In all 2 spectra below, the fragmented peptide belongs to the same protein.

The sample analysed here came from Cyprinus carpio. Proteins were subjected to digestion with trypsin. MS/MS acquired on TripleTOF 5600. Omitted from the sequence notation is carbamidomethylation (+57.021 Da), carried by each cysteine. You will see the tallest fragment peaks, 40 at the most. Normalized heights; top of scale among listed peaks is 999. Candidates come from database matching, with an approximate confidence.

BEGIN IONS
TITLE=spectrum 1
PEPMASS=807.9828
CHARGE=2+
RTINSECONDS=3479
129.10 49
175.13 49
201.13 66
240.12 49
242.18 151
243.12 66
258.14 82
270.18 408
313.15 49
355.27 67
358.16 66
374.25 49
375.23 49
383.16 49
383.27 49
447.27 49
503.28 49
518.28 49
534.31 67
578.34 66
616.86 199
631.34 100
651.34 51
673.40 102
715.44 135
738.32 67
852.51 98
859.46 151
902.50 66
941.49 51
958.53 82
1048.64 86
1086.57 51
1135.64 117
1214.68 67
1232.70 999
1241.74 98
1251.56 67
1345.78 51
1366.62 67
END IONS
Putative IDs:
1. LGVIPSPVHLVEVQK (99%)
Explained peaks:
m/z 503.28: y4
m/z 715.44: y6
m/z 852.51: y7
m/z 1135.64: y10
m/z 1232.70: y11
m/z 616.86: y11 2+
m/z 1345.78: y12
m/z 673.40: y12 2+
m/z 270.18: b3
m/z 383.27: b4
m/z 1241.74: b12
m/z 129.10: y1-H2O
m/z 258.14: y2-NH3
m/z 1214.68: y11-H2O
m/z 242.18: a3
m/z 447.27: internal PVHL
m/z 518.28: internal PSPVH

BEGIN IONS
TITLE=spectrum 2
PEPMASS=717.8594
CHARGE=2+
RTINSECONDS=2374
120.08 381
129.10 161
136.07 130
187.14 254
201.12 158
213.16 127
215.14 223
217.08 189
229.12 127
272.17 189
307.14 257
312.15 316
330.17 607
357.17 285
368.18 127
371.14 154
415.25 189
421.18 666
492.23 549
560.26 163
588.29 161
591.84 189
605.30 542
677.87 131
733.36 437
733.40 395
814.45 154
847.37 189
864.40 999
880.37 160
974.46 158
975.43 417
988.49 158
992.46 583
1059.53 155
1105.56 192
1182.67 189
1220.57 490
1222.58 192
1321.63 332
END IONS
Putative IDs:
1. LTDLQMQLANCK (99%)
Explained peaks:
m/z 307.14: y2
m/z 421.18: y3
m/z 492.23: y4
m/z 605.30: y5
m/z 733.36: y6
m/z 864.40: y7
m/z 992.46: y8
m/z 1105.56: y9
m/z 1220.57: y10
m/z 1321.63: y11
m/z 215.14: b2
m/z 330.17: b3
m/z 129.10: y1-H2O
m/z 847.37: y7-NH3
m/z 975.43: y8-NH3
m/z 312.15: b3-H2O
m/z 187.14: a2

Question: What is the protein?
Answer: Restin homolog (LOC109057296, A0A9Q9V1G5).

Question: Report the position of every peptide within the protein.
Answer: LTDLQMQLANCK (263-274), LGVIPSPVHLVEVQK (277-291).

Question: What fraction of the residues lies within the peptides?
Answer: Coverage 7% (27/408 residues).